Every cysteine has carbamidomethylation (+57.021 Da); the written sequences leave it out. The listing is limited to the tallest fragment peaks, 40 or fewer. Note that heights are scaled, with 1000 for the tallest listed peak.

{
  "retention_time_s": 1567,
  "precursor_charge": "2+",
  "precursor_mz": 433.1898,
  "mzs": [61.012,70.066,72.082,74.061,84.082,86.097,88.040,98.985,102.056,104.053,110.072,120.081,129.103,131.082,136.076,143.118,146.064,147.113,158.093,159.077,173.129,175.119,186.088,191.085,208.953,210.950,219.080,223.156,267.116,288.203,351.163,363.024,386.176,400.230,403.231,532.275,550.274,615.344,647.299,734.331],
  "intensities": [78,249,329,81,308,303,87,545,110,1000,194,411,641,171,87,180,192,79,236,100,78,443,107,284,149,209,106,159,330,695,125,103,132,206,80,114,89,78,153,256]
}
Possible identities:
1) MSDEDLR [near certain]
Theoretical neutral mass: 864.3647 Da
Precursor mass error: +0.4 ppm
Explained intensity: 42%
Bonds covered: 6 of 6
Precursor neutral mass: 864.365 Da
Explained peaks: 86.097 [immonium L/I] | 88.040 [immonium D] | 102.056 [immonium E] | 104.053 [immonium M] | 158.093 [y1-NH3] | 175.119 [y1] | 191.085 [a2] | 219.080 [b2] | 288.203 [y2] | 403.231 [y3] | 532.275 [y4] | 647.299 [y5] | 734.331 [y6]

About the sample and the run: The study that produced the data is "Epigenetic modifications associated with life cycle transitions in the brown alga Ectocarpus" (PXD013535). The sample was obtained from Ectocarpus siliculosus. Sample conditions: strain: Ec32; material: histones from isolated nuclei; extract: acid-extracted histones, SDS-PAGE gel band, protease digest. Proteins were digested with trypsin. Setup: Q Exactive HF-X, HCD.